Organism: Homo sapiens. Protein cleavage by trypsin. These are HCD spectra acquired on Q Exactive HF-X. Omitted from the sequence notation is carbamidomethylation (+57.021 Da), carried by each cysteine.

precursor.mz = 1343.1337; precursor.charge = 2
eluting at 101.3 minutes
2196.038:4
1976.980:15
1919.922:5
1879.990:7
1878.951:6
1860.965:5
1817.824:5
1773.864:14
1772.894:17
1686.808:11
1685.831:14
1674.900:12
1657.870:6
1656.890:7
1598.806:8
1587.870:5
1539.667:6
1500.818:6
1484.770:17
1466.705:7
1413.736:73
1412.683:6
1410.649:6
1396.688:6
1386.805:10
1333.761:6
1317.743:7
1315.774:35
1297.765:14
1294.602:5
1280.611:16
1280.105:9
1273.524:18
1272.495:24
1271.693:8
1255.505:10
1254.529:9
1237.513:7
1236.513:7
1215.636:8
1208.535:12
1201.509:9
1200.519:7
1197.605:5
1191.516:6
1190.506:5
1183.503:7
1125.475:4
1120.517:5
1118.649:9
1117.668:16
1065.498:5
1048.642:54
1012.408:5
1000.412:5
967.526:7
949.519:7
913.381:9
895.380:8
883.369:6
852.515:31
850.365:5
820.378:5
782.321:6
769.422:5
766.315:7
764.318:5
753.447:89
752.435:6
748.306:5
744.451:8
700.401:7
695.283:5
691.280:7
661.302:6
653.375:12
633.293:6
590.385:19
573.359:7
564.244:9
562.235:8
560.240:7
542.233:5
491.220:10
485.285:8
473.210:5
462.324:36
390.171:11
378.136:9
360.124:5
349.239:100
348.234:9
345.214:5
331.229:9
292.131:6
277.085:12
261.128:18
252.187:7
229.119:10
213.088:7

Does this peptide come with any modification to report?
Yes. The peptide carries the following: oxidation on M2, phosphorylation on S15 and a SILAC label on K24.

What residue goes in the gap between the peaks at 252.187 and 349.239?
It works out to 97.052, which fits proline (P) (residue mass 97.053).

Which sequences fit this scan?
#1 LM(ox)ETSMGFSSNAPTS(ph)PVVYQLPTK(+4) (confidence 0.99)

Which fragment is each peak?
252.19,y2 +TK(+4)
349.24,y3 +P
462.32,y4 +L
590.39,y5 +Q
753.45,y6 +Y
852.52,y7 +V
1048.64,y9 +PV
1215.64,y10 +S(ph)
1413.74,y12 +PT
1484.77,y13 +A
1598.81,y14 +N
1685.83,y15 +S
1772.89,y16 +S
1976.98,y18 +GF
261.13,b2 +LM(ox)
390.17,b3 +E
491.22,b4 +T
766.32,b7 +SMG
913.38,b8 +F
1000.41,b9 +S
331.23,y3-H2O
573.36,y5-NH3
1117.67,y10-H3PO4
1315.77,y12-H3PO4
1386.81,y13-H3PO4
1587.87,y15-H3PO4
1674.90,y16-H3PO4
473.21,b4-H2O
560.24,b5-H2O
691.28,b6-H2O
748.31,b7-H2O
895.38,b8-H2O
1208.54,b12-CH4SO
1254.53,b12-H2O
1255.51,b12-NH3
1539.67,b15-H3PO4
277.09,internal M(ox)E
292.13,internal YQ
360.12,internal M(ox)ET-H2O
378.14,internal M(ox)ET
661.30,internal PTS(ph)PVV
700.40,internal PVVYQL

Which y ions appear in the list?
y2, y3, y4, y5, y6, y7, y9, y10, y12, y13, y14, y15, y16 and y18.

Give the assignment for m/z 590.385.
The identity of the m/z 590.385 peak is y5: the last 5 residues (QLPTK), charge 1+.